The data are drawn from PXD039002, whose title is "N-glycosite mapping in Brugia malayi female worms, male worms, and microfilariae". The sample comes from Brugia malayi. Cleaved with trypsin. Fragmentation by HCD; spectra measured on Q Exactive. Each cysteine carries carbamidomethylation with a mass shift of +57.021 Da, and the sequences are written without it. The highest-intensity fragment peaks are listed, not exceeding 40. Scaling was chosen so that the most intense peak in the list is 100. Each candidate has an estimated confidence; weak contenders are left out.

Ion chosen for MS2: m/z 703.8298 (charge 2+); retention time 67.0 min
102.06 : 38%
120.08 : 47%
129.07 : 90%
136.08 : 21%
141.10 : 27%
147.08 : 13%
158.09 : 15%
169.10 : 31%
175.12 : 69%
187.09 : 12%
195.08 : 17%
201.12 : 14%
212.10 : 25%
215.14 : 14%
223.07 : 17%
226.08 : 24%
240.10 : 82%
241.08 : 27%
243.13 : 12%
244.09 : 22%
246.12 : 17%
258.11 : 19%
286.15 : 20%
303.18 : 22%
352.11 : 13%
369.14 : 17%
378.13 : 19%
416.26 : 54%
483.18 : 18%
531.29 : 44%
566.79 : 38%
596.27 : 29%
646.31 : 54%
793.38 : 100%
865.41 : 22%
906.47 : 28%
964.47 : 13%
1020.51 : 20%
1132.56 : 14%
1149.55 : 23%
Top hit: EQENLFDDIQR - secure, 99%
Elemental formula: C59H91N17O23
Explained intensity: 66%
Bonds covered: 9 of 10
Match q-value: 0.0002
Order not fixed by the main ion series: E1-Q2
Marked peaks: y6 at 793.38; b2-H2O at 240.10; y1 at 175.12; y5 at 646.31; y3 at 416.26; imm. F at 120.08; y4 at 531.29; a1 at 102.06; b5-H2O at 596.27; y7 at 906.47; b2-NH3 at 241.08; int EN-H2O at 226.08; y9 at 1149.55; int EN at 244.09; y2 at 303.18; y2-NH3 at 286.15; y8 at 1020.51; b2 at 258.11; int FDD at 378.13; b4-H2O at 483.18; b3-H2O at 369.14; y1-NH3 at 158.09